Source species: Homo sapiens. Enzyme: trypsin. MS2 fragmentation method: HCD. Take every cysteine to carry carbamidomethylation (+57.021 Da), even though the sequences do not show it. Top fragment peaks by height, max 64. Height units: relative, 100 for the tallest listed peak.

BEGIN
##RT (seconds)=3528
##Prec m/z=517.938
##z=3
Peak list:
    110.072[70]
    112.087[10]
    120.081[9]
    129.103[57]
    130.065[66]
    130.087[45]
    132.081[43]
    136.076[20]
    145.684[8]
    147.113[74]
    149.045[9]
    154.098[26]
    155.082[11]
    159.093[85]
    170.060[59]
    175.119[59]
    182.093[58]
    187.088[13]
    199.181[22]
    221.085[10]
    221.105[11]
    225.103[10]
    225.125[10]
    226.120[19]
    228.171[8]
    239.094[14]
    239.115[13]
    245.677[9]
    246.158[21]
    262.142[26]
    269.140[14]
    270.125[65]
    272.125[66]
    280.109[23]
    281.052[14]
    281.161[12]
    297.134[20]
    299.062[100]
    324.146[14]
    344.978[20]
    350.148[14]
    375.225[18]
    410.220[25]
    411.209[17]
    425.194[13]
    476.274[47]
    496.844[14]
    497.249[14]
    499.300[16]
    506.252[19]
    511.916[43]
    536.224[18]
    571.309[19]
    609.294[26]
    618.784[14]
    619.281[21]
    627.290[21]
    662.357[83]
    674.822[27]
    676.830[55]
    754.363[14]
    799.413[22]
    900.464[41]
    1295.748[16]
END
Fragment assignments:
147.113,y1 +K
262.142,y2 +D
375.225,y3 +L
476.274,y4 +T
662.357,y5 +W
799.413,y6 +H
900.464,y7 +T
571.309,y9++ +LQ
411.209,b3 +(-17.03)-QWL
129.103,y1-H2O
130.087,y1-NH3
506.252,y8-NH3++
280.109,b2-H2O
270.125,a2
425.194,internal THW
110.072,imm H
159.093,imm W
Best match: (-17.03)-QWLLQTHWTLDK (prob. 0.99)
PTMs: cyclisation to pyroglutamate on the N-terminus
Calculated mass: 1550.7882 Da
Bond coverage: 8 of 11
Protein match: Fermitin family homolog 3 (FERMT3, Q86UX7)
Position in protein: 71-82
Organism: Homo sapiens
Neutral mass: 1550.792 Da
Order not fixed by the main ion series: Q1-L3, L4-Q5